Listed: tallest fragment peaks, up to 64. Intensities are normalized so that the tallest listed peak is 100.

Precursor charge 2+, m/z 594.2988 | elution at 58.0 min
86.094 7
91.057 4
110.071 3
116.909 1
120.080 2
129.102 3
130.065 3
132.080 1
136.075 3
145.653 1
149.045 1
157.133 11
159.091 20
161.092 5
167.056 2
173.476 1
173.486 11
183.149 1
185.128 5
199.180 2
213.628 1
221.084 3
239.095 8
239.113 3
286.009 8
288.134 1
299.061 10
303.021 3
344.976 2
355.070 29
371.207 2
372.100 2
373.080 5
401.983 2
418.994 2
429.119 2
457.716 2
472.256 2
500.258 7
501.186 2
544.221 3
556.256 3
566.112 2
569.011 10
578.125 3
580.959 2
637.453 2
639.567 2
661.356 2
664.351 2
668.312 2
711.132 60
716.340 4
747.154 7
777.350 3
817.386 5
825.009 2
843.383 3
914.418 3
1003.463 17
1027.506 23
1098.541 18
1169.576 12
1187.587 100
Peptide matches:
1. ALWTGM[+15.9949]HTIAA (99%)
Mods: oxidation on M6 | Precursor mass error: +2.2 ppm | Matched intensity: 48% | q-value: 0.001 | Protein: Rabankyrin-5 (ANKFY1, Q9P2R3) | Residues: 596-606 | Neutral mass: 1186.583 Da
Annotation: 86.09 imm. L/I; 110.07 imm. H; 157.13 a2; 159.09 imm. W; 161.09 y2; 185.13 b2; 371.21 b3; 457.72 b8^2+; 472.26 b4; 716.34 y7; 817.39 y8; 914.42 b8; 1003.46 y9; 1027.51 b9; 1098.54 b10; 1187.59 precursor

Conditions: Species: Homo sapiens. Sample conditions: run type: fraction series; strain: SK-N-MC expressing HLA-A*02:01; material: cells; health: Ewing sarcoma; treatment: untreated; extract: HLA class I peptides (bb7.2 immunoprecipitation); fraction: 5. Protease: none. The instrument used was Orbitrap Fusion.